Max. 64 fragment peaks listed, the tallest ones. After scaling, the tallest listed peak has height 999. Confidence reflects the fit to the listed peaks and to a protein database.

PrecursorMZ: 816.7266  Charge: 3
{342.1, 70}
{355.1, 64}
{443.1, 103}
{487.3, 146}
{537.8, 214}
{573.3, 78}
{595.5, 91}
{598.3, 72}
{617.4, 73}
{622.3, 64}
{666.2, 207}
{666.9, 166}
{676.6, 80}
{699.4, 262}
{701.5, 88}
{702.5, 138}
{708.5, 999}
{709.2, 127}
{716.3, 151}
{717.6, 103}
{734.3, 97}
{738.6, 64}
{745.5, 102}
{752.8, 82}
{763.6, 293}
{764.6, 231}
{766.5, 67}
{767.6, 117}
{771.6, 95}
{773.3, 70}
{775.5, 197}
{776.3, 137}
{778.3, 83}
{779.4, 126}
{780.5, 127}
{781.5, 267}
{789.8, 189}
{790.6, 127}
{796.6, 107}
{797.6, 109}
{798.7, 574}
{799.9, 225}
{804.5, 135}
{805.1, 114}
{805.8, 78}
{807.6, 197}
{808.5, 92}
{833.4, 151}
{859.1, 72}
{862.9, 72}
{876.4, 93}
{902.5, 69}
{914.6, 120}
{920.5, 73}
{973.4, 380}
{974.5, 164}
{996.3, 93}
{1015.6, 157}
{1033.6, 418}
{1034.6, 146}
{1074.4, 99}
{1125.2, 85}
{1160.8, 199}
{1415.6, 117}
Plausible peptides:
  KAEEYLVSIPEDTPSSEFNHR 99%
Mods: none
Monoisotopic mass: 2447.1605 Da
Observed mass: 2447.158 Da
Order not shown by the fragments: P10-E11, F18-R21
Peak annotations: y_8^2 at 487.3 | y_9^2 at 537.8 | y_4 at 573.3 | y_10^2 at 595.5 | y_5 at 702.5 | y_12^2 at 708.5 | b_6-18 at 716.3 | b_6 at 734.3 | b_13^2 at 738.6 | b_7 at 833.4 | y_7 at 876.4 | b_8-18 at 902.5 | y_16^2 at 914.6 | b_8 at 920.5 | y_8 at 973.4 | y_8 13C at 974.5 | y_17^2 at 996.3 | b_9-18 at 1015.6 | b_9 at 1033.6 | b_9 13C at 1034.6 | y_9 at 1074.4 | y_19^2 at 1125.2 | y_20^2 at 1160.8 | y_12 at 1415.6

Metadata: Enzyme used for proteolysis: trypsin. How were the ions fragmented? By CID. Fragment m/z values are accurate only to about 0.5.